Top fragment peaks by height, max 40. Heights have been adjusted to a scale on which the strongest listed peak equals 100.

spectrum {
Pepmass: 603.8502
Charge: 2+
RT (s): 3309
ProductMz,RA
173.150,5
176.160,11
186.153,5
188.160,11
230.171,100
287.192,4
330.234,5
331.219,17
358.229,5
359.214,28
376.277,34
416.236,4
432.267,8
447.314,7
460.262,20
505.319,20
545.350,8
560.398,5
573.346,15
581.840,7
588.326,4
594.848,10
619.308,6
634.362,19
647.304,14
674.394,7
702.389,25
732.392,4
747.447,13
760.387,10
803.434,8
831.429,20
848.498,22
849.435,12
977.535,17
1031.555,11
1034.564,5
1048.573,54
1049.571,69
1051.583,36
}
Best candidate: [+229.1629]-GAC[+57.0215]ELAK[+229.1629] - very strong
Modifications: a TMT 6/10/11-plex tag on the N-terminus, carbamidomethylation on C3 and a TMT 6/10/11-plex tag on K7 | Share of listed intensity explained: 35% | Bond coverage: 5 of 6 | Protein match: Tryptophan synthase (TRP5, P00931) | Residues: 655-661 | Observed mass: 1205.686 Da | Peptide ends: one end was not made by the enzyme
Peak annotations:
- y1, 376.277
- y2, 447.314
- y3, 560.398
- b1, 287.192
- b2, 358.229
- b4, 647.304
- b5, 760.387
- b6, 831.429
- y5-H2O++, 416.236
- a2, 330.234
- a4, 619.308
- a5, 732.392
- a6, 803.434
- precursor-H2O++, 594.848
- whole tag, 230.171

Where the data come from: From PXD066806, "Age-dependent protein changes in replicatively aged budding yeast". Species of origin: Saccharomyces cerevisiae. The study asks which nuclear proteins change in abundance in the earliest stages of replicative aging in budding yeast. Nuclei from young daughter cells (about 0-2 generations) and moderately aged mother cells (about 6-7 generations) from mini-chemostat aging devices were compared by TMT proteomics, with 5 biological replicates per group multiplexed together. Conditions of this sample: strain: BY4743 (diploid); material: isolated nuclei. Cleavage enzyme: trypsin. Spectrometer: Q Exactive.